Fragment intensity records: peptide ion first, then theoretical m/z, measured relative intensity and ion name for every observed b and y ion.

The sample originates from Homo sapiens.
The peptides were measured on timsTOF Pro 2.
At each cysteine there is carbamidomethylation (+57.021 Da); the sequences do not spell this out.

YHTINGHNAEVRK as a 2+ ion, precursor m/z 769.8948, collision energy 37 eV
301.13; 30 b2
402.18; 100 b3
515.26; 30 b4
629.30; 40 b5
823.38; 37 b7
1024.53; 27 y9

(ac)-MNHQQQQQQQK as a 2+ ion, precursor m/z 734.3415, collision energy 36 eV
403.23; 62 y3
425.16; 65 b3
531.29; 29 y4
553.22; 82 b4
659.35; 55 y5
681.28; 60 b5
787.41; 67 y6
809.34; 83 b6
915.46; 96 y7
937.39; 100 b7
1043.52; 98 y8
1065.45; 67 b8
1180.58; 60 y9
1193.51; 44 b9
1321.57; 89 b10

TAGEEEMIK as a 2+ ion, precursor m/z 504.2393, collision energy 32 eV
391.24; 42 y3
520.28; 29 y4
649.32; 40 y5
778.37; 46 y6
835.39; 100 y7
906.42; 28 y8

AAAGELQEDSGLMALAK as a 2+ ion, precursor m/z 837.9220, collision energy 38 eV
218.15; 86 y2
331.23; 47 y3
400.18; 100 b5
402.27; 59 y4
513.27; 62 b6
533.31; 71 y5
641.33; 35 b7
646.40; 30 y6
703.42; 76 y7
770.37; 27 b8
790.45; 88 y8
885.39; 94 b9
905.48; 57 y9
972.43; 58 b10
1029.45; 36 b11
1034.52; 91 y10
1162.58; 93 y11
1273.57; 48 b13
1275.66; 21 y12
1344.61; 34 b14
1404.70; 31 y13
1457.69; 70 b15
1461.73; 37 y14

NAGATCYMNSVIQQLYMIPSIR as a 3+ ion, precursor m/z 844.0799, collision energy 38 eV
243.11; 29 b3
314.15; 36 b4
415.19; 30 b5
440.24; 34 y7²⁺
472.29; 100 y4
560.81; 30 y9²⁺
575.22; 24 b6
585.37; 44 y5
624.84; 27 y10²⁺
716.41; 29 y6
738.29; 31 b7
869.33; 20 b8
879.48; 51 y7
983.37; 9 b9
992.56; 11 y8
1070.40; 15 b10
1120.62; 10 y9
1169.47; 22 b11
1248.68; 19 y10
1282.56; 33 b12
1361.76; 27 y11
1410.61; 18 b13

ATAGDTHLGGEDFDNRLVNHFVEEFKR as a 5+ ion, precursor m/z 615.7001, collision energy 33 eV
546.29; 100 y8²⁺
579.32; 26 y4
708.37; 67 y5
709.38; 68 y11²⁺
807.44; 77 y6
954.50; 14 y7
1097.54; 65 y17²⁺
1126.05; 44 y18²⁺
1205.61; 63 y9

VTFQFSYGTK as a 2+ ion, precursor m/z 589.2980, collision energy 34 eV
248.16; 63 y2
305.18; 40 y3
468.25; 52 y4
476.25; 11 b4
555.28; 48 y5
702.35; 100 y6
830.40; 49 y7
977.47; 34 y8
1078.52; 48 y9

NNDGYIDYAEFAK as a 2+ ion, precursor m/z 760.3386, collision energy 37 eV
344.12; 59 b3
494.26; 42 y4
564.20; 58 b5
565.30; 59 y5
677.29; 18 b6
728.36; 53 y6
843.39; 50 y7
956.47; 66 y8
1119.54; 49 y9
1176.56; 100 y10
1291.58; 40 y11

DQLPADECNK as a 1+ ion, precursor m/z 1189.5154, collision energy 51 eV
357.18; 95 b3
550.23; 100 y4
665.26; 71 y5
833.35; 45 y7
946.43; 12 y8
1043.41; 39 b9

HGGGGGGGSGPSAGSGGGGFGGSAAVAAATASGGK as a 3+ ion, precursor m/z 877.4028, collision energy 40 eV
309.13; 39 b4
341.14; 38 b10²⁺
348.19; 42 y4
419.22; 33 y5
423.17; 29 b6
468.70; 61 b13²⁺
480.19; 29 b7
497.21; 38 b14²⁺
520.27; 40 y6
537.22; 59 b8
591.31; 40 y7
624.25; 65 b9
654.77; 29 b19²⁺
662.35; 31 y8
681.27; 21 b10
690.35; 45 y17²⁺
718.86; 38 y18²⁺
728.30; 26 b20²⁺
733.38; 100 y9
747.37; 26 y19²⁺
756.81; 4 b21²⁺
775.88; 37 y20²⁺
785.32; 56 b22²⁺
828.84; 44 b23²⁺
832.45; 33 y10
847.91; 29 y22²⁺
864.36; 31 b24²⁺
865.35; 22 b12
883.43; 31 y23²⁺
899.88; 95 b25²⁺
903.49; 35 y11
936.39; 4 b13
949.41; 25 b26²⁺
974.53; 23 y12
975.47; 54 y25²⁺
984.93; 41 b27²⁺
993.41; 16 b14
1003.98; 25 y26²⁺
1061.56; 28 y13
1080.45; 16 b15
1118.58; 18 y14
1175.60; 28 y15
1190.05; 22 y32²⁺
1194.49; 20 b17
1251.51; 20 b18
1308.53; 20 b19
1322.67; 11 y16
1436.71; 29 y18
1455.60; 11 b20
1512.62; 20 b21
1550.76; 20 y20

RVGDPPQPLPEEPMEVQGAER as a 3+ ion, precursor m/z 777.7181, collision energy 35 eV
304.16; 35 y2
375.70; 30 b7²⁺
424.22; 93 b8²⁺
428.23; 80 b4
508.75; 100 y9²⁺
525.28; 45 b5
560.28; 16 y5
573.27; 32 y10²⁺
658.34; 77 b12²⁺
659.35; 64 y6
686.31; 96 y12²⁺
750.39; 40 b7
772.38; 54 b14²⁺
788.39; 38 y7
960.53; 36 b9
1014.50; 41 b19²⁺
1016.48; 47 y9
1371.62; 22 y12